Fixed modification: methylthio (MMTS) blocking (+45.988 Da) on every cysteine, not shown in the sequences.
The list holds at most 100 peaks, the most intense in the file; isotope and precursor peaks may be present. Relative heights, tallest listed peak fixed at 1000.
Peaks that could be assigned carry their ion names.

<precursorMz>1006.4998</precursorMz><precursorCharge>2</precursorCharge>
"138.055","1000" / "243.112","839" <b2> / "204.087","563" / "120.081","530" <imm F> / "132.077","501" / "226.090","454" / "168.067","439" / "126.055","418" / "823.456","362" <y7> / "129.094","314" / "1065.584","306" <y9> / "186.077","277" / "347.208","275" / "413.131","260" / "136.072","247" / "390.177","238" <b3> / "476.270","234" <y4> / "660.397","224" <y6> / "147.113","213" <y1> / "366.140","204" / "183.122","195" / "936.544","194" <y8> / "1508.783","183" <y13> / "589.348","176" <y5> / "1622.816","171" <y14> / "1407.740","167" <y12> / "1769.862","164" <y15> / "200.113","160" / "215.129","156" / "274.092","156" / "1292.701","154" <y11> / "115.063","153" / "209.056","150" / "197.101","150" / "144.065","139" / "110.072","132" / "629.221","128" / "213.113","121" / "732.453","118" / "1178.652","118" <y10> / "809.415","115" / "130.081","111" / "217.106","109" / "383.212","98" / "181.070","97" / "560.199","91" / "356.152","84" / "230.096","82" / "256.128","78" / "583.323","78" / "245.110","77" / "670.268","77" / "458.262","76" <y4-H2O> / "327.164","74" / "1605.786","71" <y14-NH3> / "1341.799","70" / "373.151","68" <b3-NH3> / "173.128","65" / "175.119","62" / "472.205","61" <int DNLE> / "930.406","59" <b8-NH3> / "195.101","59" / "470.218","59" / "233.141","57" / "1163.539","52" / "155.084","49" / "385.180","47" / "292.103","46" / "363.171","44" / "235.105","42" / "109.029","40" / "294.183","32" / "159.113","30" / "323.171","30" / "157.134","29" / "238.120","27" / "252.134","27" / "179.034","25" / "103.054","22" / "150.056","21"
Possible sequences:
- NQFNTDNLEIYAIESIK (0.99)
Mods: none
Molecular formula: C89H138N22O31
Intensity explained: 34%
Backbone bonds with an ion: 13 of 16
Precursor neutral mass: 2010.985 Da

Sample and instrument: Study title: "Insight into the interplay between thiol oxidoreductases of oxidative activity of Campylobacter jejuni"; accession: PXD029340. Organism of origin: Campylobacter jejuni subsp. jejuni 81116. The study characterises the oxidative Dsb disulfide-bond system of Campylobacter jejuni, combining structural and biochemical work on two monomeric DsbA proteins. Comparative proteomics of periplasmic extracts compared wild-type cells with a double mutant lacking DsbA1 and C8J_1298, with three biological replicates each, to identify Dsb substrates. Recorded for this sample: strain: 81116; genome: CP000814; material: cells; extract: periplasmic proteins (osmotic shock, TCA precipitation); medium: BHI with 5% fetal bovine serum; time: 16-18 h; setting: microaerobic, 37 °C. Protease used: trypsin. Acquisition was done on Q Exactive.